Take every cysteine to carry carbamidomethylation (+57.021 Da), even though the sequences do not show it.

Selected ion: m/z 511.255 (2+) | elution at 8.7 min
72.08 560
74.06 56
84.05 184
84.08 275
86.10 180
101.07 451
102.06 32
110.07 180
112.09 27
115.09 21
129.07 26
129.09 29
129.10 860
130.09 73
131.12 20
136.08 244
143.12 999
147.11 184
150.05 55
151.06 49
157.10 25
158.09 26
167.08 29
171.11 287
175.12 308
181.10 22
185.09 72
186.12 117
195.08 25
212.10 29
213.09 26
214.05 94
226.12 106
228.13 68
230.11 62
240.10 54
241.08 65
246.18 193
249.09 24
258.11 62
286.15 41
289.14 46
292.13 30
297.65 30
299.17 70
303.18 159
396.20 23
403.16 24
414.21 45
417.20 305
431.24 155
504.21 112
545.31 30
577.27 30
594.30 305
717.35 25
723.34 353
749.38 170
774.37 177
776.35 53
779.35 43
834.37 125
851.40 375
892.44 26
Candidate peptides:
#1 AVQEYQQR, probability 99%
PTMs: none
Calculated mass: 1020.4989 Da
Protein: YicC family protein (MXAN_4706, Q1D3A5)
Position in protein: 180-187
Organism: Myxococcus xanthus
Order taken from the database: A1-V2
Fragment annotation:
ion	m/z
V immonium	72.08
E-18 immonium	84.05
Q immonium	101.07
E immonium	102.06
R-17 immonium	112.09
Y immonium	136.08
a2	143.12
y1-17	158.09
b2	171.11
y1	175.12
internal-VQ	228.13
internal-QE-28	230.11
internal-QE-18	240.10
internal-QE	258.11
y2-17	286.15
y4-17^2+	289.14
internal-YQ	292.13
y4^2+	297.65
b3	299.17
y2	303.18
y3-17	414.21
y6-18^2+	417.20
y3	431.24
y4-17	577.27
y4	594.30
y5	723.34
y6-17	834.37
y6	851.40

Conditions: The sample was prepared from Myxococcus xanthus DK 1622. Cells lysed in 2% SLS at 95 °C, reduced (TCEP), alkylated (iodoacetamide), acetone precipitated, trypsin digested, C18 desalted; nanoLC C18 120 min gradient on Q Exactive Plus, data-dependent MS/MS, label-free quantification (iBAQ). The sample: strain: DK1622 derivative. The enzyme used for digestion was trypsin.